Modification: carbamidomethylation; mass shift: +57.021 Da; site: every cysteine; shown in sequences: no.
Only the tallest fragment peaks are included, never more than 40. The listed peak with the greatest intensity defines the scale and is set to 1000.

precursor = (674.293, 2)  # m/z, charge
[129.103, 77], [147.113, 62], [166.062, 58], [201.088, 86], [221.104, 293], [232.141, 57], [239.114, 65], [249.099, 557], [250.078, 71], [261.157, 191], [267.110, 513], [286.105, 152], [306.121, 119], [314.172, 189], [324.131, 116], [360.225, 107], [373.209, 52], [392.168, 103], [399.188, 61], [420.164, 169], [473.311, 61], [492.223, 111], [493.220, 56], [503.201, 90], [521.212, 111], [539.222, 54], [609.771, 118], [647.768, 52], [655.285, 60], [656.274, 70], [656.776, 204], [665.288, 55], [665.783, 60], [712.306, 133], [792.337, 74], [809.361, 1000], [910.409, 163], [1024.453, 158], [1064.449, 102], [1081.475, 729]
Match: EHGNTPGYYD[Dehydrated]GR
Estimated confidence: 85%
Formula: C58H78N18O20; Intensity explained: 69%; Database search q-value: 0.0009; Measured neutral mass: 1346.571 Da
Annotated peaks: 809.36: y7; 1081.48: y10; 249.10: b2-H2O; 267.11: b2; 420.16: b4-H2O; 910.41: y8; 1024.45: y9; 712.31: y6; 306.12: b3-H2O; 609.77: y11++; 324.13: b3; 521.21: b5-H2O; 492.22: y4; 1064.45: y10-NH3; 792.34: y7-NH3; 239.11: a2; 665.78: precursor-NH3++; 655.29: y5; 232.14: y2; 665.29: precursor-H2O++; 539.22: b5

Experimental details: This sample is of Arabidopsis thaliana origin. Sample details: strain: Col-0; genotype: wild type; material: seedlings (cotyledons); treatment: none (no lincomycin); time: 6 days after sowing; extract: soluble protein fraction. Proteins were proteolysed with trypsin. Instrument for these spectra: Q Exactive.